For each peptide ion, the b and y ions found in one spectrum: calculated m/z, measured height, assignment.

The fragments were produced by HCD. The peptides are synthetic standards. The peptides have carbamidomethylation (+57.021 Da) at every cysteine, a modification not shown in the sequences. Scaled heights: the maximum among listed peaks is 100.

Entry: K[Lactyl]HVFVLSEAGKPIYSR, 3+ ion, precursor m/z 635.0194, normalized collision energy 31
  175.12   4 <y1>
  213.11   1 <y3²⁺>
  262.15   2 <y2>
  318.18   1 <y5²⁺>
  338.18   5 <b2>
  342.20   1 <b5²⁺>
  382.23   1 <y6²⁺>
  410.74   1 <y7²⁺>
  425.21   2 <y3>
  437.25   2 <b3>
  446.26   1 <y8²⁺>
  584.32   1 <b4>
  634.85   12 <b11²⁺>
  635.35   100 <y5>
  660.37   1 <y12²⁺>
  683.38   2 <b12²⁺>
  683.39   2 <b5>
  733.90   1 <y13²⁺>
  763.45   1 <y6>
  783.44   4 <y14²⁺>
  796.47   1 <b6>
  820.47   3 <y7>
  851.97   1 <y15²⁺>
  883.50   1 <b7>
  891.50   1 <y8>
  1012.55   1 <b8>
  1020.55   1 <y9>
  1083.58   1 <b9>
  1107.58   1 <y10>
  1140.60   1 <b10>
  1220.66   1 <y11>
  1268.70   1 <b11>

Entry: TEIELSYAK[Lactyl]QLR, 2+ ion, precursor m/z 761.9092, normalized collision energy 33
  175.12   11 <y1>
  231.10   74 <b2>
  288.20   5 <y2>
  344.18   19 <b3>
  416.26   9 <y3>
  425.74   1 <y6²⁺>
  473.22   15 <b4>
  525.80   1 <y8²⁺>
  586.31   1 <b5>
  616.38   15 <y4>
  687.41   29 <y5>
  850.48   38 <y6>
  937.51   100 <y7>
  1050.59   55 <y8>
  1179.64   56 <y9>
  1292.72   24 <y10>
  1421.76   1 <y11>

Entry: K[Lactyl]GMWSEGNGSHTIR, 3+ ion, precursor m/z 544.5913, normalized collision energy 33
  175.12   59 <y1>
  258.14   88 <b2>
  263.66   14 <y4²⁺>
  288.20   15 <y2>
  307.17   5 <y5²⁺>
  335.69   15 <y6²⁺>
  389.19   100 <b3>
  389.25   30 <y3>
  392.71   8 <y7²⁺>
  421.22   24 <y8²⁺>
  485.74   18 <y9²⁺>
  510.22   5 <b9²⁺>
  526.31   29 <y4>
  529.25   49 <y10²⁺>
  575.26   8 <b4>
  613.34   19 <y5>
  622.29   40 <y11²⁺>
  670.36   45 <y6>
  687.81   9 <y12²⁺>
  716.33   18 <y13²⁺>
  784.41   23 <y7>
  841.43   72 <y8>
  970.47   36 <y9>
  1057.50   92 <y10>
  1243.58   10 <y11>

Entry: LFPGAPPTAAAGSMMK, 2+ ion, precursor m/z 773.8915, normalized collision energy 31
  147.11   34 <y1>
  261.16   9 <b2>
  278.15   6 <y2>
  482.73   5 <y10²⁺>
  486.27   4 <b5>
  496.23   6 <y4>
  531.26   100 <y11²⁺>
  553.25   5 <y5>
  583.32   2 <b6>
  595.29   1 <y13²⁺>
  624.28   2 <y6>
  643.82   25 <y14²⁺>
  695.32   7 <y7>
  717.35   2 <y15²⁺>
  766.36   7 <y8>
  867.41   10 <y9>
  923.50   3 <b10>
  964.46   16 <y10>
  1061.51   39 <y11>
  1132.55   4 <y12>
  1189.57   9 <y13>
  1269.63   1 <b14>
  1286.62   8 <y14>
  1400.67   3 <b15>

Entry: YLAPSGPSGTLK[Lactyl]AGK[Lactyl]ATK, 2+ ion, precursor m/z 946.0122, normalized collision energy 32
  147.11   11 <y1>
  248.16   12 <y2>
  277.15   56 <b2>
  319.20   13 <y3>
  348.19   13 <b3>
  445.24   1 <b4>
  519.31   3 <y4>
  532.28   1 <b5>
  576.34   23 <y5>
  589.30   4 <b6>
  647.37   24 <y6>
  651.87   11 <y12²⁺>
  658.35   1 <b13²⁺>
  680.38   12 <y13²⁺>
  723.89   3 <y14²⁺>
  772.42   100 <y15²⁺>
  807.94   38 <y16²⁺>
  830.40   2 <b9>
  847.49   17 <y7>
  931.45   1 <b10>
  960.57   13 <y8>
  1061.62   10 <y9>
  1118.64   8 <y10>
  1205.67   5 <y11>
  1244.65   1 <b12>
  1302.73   14 <y12>
  1315.69   1 <b13>
  1359.75   13 <y13>
  1446.78   15 <y14>
  1543.83   14 <y15>
  1614.87   5 <y16>
  1727.95   1 <y17>

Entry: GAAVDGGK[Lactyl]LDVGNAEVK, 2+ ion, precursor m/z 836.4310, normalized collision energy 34
  129.07   21 <b2>
  147.11   18 <y1>
  200.10   100 <b3>
  246.18   17 <y2>
  299.17   13 <b4>
  375.22   10 <y3>
  414.20   5 <b5>
  446.26   14 <y4>
  471.22   5 <b6>
  528.24   2 <b7>
  560.30   8 <y5>
  617.33   55 <y6>
  716.39   44 <y7>
  728.36   6 <b8>
  831.42   55 <y8>
  841.44   3 <b9>
  944.50   57 <y9>
  956.47   2 <b10>
  1144.62   14 <y10>
  1201.64   19 <y11>
  1258.66   53 <y12>
  1373.69   73 <y13>
  1472.76   6 <y14>

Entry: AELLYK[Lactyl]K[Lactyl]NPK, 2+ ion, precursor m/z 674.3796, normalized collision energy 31
  147.11   20 <y1>
  201.09   97 <b2>
  244.17   35 <y2>
  314.17   77 <b3>
  358.21   32 <y3>
  379.72   3 <y5²⁺>
  427.26   12 <b4>
  461.26   19 <y6²⁺>
  517.80   5 <y7²⁺>
  558.32   31 <y4>
  574.34   3 <y8²⁺>
  590.32   4 <b5>
  601.33   1 <b9²⁺>
  758.44   42 <y5>
  790.43   4 <b6>
  921.50   100 <y6>
  990.55   3 <b7>
  1034.59   39 <y7>
  1104.59   1 <b8>
  1147.67   15 <y8>

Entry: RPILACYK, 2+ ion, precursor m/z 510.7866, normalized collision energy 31
  147.11   100 <y1>
  276.19   6 <b5²⁺>
  310.18   43 <y2>
  356.20   2 <b6²⁺>
  367.25   10 <b3>
  432.74   7 <y7²⁺>
  437.73   2 <b7²⁺>
  470.21   16 <y3>
  480.33   18 <b4>
  541.24   7 <y4>
  551.37   38 <b5>
  654.33   10 <y5>
  711.40   71 <b6>
  767.41   4 <y6>
  864.46   24 <y7>
  874.46   35 <b7>

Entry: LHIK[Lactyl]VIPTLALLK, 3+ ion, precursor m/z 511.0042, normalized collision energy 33
  147.11   21 <y1>
  187.14   6 <y3²⁺>
  251.15   32 <b2>
  260.20   6 <y2>
  282.68   17 <b4²⁺>
  332.21   6 <b5²⁺>
  364.23   34 <b3>
  373.28   9 <y3>
  378.25   28 <y7²⁺>
  444.32   11 <y4>
  557.40   8 <y5>
  564.35   92 <b4>
  658.45   22 <y6>
  663.42   78 <b5>
  755.50   100 <y7>
  776.50   10 <b6>

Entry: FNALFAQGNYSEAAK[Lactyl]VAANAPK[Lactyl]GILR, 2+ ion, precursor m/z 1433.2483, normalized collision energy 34
  175.12   38 <y1>
  262.12   75 <b2>
  288.20   17 <y2>
  333.16   100 <b3>
  446.24   21 <b4>
  458.31   20 <y4>
  755.48   95 <y6>
  826.51   49 <y7>
  940.56   22 <y8>
  1011.59   57 <y9>
  1082.63   78 <y10>
  1181.70   52 <y11>
  1381.82   30 <y12>
  1452.85   18 <y13>
  1523.89   21 <y14>

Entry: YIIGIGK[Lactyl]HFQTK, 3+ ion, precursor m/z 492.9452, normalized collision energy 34
  147.11   33 <y1>
  248.16   38 <y2>
  277.15   42 <b2>
  330.68   6 <y5²⁺>
  376.22   15 <y3>
  430.73   9 <y6²⁺>
  459.25   46 <y7²⁺>
  515.79   27 <y8²⁺>
  523.29   46 <y4>
  544.30   71 <y9²⁺>
  600.84   46 <y10²⁺>
  657.38   3 <y11²⁺>
  660.35   68 <y5>
  860.46   17 <y6>
  917.48   100 <y7>
  1030.57   11 <y8>
  1087.59   55 <y9>